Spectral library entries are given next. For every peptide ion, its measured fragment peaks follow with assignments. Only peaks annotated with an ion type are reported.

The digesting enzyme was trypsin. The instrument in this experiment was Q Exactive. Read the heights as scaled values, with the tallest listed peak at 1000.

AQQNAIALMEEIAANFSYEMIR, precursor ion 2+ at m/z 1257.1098
101.07	183 [immonium Q]
158.09	59 [y1-NH3]
175.12	450 [y1]
183.07	101 [b2-NH3]
185.13	68 [int AI]
186.09	115 [int NA]
200.10	399 [b2]
243.11	161 [int QN]
257.12	78 [int QQ]
314.14	106 [int QNA]
328.16	94 [b3]
370.21	161 [int NAIA]
402.21	56 [y3-NH3]
419.24	321 [y3]
424.19	51 [b4-H2O]
425.17	423 [b4-NH3]
427.23	177 [int QNAI]
442.20	242 [b4]
485.24	75 [a5]
495.22	71 [b5-H2O]
496.21	309 [b5-NH3]
513.24	853 [b5]
548.28	226 [y4]
598.33	121 [a6]
608.31	94 [b6-H2O]
609.30	428 [b6-NH3]
626.32	340 [b6]
680.34	167 [b7-NH3]
697.36	159 [b7]
711.34	75 [y5]
793.42	100 [b8-NH3]
798.38	209 [y6]
810.45	170 [b8]
924.46	78 [b9-NH3]
941.48	109 [b9]
945.44	250 [y7]
1059.49	519 [y8]
1070.53	84 [b10]
1130.52	775 [y9]
1184.54	55 [y10-NH3]
1199.56	92 [b11]
1201.56	1000 [y10]
1314.64	362 [y11]
1443.68	287 [y12]
1572.73	493 [y13]
1703.77	593 [y14]
1816.85	320 [y15]
1887.89	467 [y16]
2000.96	98 [y17]
P(correct): 99%

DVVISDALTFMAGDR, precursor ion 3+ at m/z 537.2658
104.05	106 [immonium M]
120.08	706 [immonium F]
157.13	70 [int AL-CO]
158.09	54 [y1-NH3]
173.13	89 [int IS-CO]
175.12	323 [y1]
185.13	56 [int AL]
185.16	265 [int VI-CO]
187.11	1000 [a2]
201.12	71 [int IS]
203.07	56 [int SD]
213.16	77 [int VI]
215.10	472 [b2]
215.14	33 [int LT]
221.13	104 [int TF-CO]
249.12	33 [int TF]
314.17	51 [b3]
347.17	113 [y3]
387.18	86 [int ISDA]
418.20	424 [y4]
427.25	44 [b4]
549.24	376 [y5]
696.32	120 [y6]
797.36	156 [y7]
910.44	86 [y8]
981.47	39 [y9]
1096.51	38 [y10]
1183.54	86 [y11]
P(correct): 99%

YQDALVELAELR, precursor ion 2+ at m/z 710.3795
101.07	49 [immonium Q]
102.06	22 [immonium E]
136.07	1000 [immonium Y]
157.13	49 [int AL-CO]
158.09	35 [y1-NH3]
175.12	147 [y1]
185.13	63 [int AL]
187.07	51 [int DA]
244.09	45 [int QD]
275.10	32 [b2-NH3]
288.20	33 [y2]
292.13	71 [b2]
300.15	19 [int DAL]
315.13	20 [int QDA]
390.13	48 [b3-NH3]
399.22	26 [int DALV]
407.15	252 [b3]
417.24	49 [y3]
428.21	36 [int QDAL]
450.20	21 [a4]
461.16	43 [b4-NH3]
478.19	68 [b4]
488.28	86 [y4]
563.28	41 [a5]
591.27	24 [b5]
601.37	154 [y5]
619.84	33 [y11-H2O++]
730.41	194 [y6]
829.48	362 [y7]
942.56	247 [y8]
1013.60	182 [y9]
1128.62	536 [y10]
1239.66	42 [y11-NH3]
P(correct): 99%